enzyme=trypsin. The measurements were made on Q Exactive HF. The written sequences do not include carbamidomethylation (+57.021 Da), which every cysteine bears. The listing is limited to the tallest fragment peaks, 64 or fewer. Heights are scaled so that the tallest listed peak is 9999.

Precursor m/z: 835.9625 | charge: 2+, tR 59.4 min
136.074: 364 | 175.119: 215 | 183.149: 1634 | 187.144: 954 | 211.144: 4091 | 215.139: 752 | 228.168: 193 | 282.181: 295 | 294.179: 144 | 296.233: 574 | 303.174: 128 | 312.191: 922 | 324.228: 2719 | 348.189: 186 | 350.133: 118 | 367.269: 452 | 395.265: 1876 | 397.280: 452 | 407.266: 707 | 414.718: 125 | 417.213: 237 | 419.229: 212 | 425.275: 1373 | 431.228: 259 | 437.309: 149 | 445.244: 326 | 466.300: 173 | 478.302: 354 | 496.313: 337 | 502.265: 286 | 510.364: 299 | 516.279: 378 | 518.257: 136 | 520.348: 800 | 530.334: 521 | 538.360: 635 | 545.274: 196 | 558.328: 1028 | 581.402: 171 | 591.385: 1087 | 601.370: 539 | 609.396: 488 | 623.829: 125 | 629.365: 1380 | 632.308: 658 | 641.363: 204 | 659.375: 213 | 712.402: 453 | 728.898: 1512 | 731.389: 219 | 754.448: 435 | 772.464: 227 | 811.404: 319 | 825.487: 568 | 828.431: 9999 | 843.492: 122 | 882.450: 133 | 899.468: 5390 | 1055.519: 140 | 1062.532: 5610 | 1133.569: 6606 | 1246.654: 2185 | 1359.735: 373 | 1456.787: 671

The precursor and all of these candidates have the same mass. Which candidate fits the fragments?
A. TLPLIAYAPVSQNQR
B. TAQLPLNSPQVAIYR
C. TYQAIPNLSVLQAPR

Choice A (TLPLIAYAPVSQNQR). Count of matched b and y ions: 21 for A, 1 for B and 1 for C.

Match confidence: 99%
Assigned peaks: Imm-Y = 136.074, y1 = 175.119, int(LP-CO) = 183.149, a2 = 187.144, int(LP) = 211.144, b2 = 215.139, b3-H2O = 294.179, y2 = 303.174, b3 = 312.191, int(LPL) = 324.228, int(IAY) = 348.189, int(PLIA) = 395.265, a4 = 397.280, b4-H2O = 407.266, y7++ = 414.718, int(IAYA) = 419.229, b4 = 425.275, int(YAPV) = 431.228, int(LPLI) = 437.309, a5 = 510.364, b5-H2O = 520.348, b5 = 538.360, y4 = 545.274, int(PLIAY) = 558.328, a6 = 581.402, b6-H2O = 591.385, b6 = 609.396, y11++ = 623.829, int(PLIAYA) = 629.365, y5 = 632.308, y13++ = 728.898, b7-H2O = 754.448, b7 = 772.464, y7-NH3 = 811.404, b8-H2O = 825.487, y7 = 828.431, b8 = 843.492, y8-NH3 = 882.450, y8 = 899.468, y9 = 1062.532, y10 = 1133.569, y11 = 1246.654, y12 = 1359.735, y13 = 1456.787